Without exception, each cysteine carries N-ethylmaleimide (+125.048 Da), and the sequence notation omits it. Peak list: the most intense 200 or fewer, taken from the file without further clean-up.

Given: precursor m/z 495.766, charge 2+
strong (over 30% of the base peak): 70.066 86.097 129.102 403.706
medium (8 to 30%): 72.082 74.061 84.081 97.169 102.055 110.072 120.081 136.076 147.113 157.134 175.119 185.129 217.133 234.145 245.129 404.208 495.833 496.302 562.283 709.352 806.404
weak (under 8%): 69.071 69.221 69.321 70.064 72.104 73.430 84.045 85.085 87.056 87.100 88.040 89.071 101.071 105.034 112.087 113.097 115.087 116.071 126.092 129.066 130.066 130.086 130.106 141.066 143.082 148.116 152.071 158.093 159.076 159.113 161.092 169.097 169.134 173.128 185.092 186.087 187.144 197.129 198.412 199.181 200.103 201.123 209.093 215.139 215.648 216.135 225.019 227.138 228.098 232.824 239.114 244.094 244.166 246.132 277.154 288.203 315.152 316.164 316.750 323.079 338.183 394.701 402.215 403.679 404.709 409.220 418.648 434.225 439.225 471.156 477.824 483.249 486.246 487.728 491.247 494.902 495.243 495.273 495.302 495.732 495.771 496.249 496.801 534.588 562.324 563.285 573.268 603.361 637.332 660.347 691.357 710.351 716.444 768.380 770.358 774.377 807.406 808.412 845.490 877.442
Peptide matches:
1. IAPFAGAESK, probability 0.99
Modifications: none
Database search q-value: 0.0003
From protein: Teneurin-m (Ten-m, O61307)
Annotation: y1 at 147.113, y2 at 234.145, y4 at 434.225, y5 at 491.247, y6 at 562.283, y7 at 709.352, y8 at 806.404, y8^2+ at 403.706, y9 at 877.442, y9^2+ at 439.225, b2 at 185.129, y1-H2O at 129.102, y1-NH3 at 130.086, y2-H2O at 216.135, y8-H2O^2+ at 394.701, a2 at 157.134, AG-CO internal at 101.071, AG internal at 129.066, AP internal at 169.097, AGA internal at 200.103, PF-CO internal at 217.133, PF internal at 245.129, APF internal at 316.164, PFAGAE internal at 573.268, imm P at 70.066, imm E-H2O at 84.045, imm K-NH3 at 84.081, imm L/I at 86.097, imm E at 102.055, imm F at 120.081, imm K-NH3 iso1 at 85.085, imm L/I iso1 at 87.100, y1-H2O iso1 at 130.106, y1 iso1 at 148.116, PF internal iso1 at 246.132, y8^2+ iso1 at 404.208, y8^2+ iso2 at 404.709, y6 iso1 at 563.285, y7 iso1 at 710.351, y8 iso1 at 807.406, y8 iso2 at 808.412

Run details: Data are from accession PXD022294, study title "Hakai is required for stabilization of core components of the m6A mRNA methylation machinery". Sample origin: Drosophila melanogaster. Recorded for this sample: strain: S2R+; material: cells; genotype: control knockdown (lacZ dsRNA). The digestion used trypsin. How were the spectra acquired? On Q Exactive Plus, using HCD.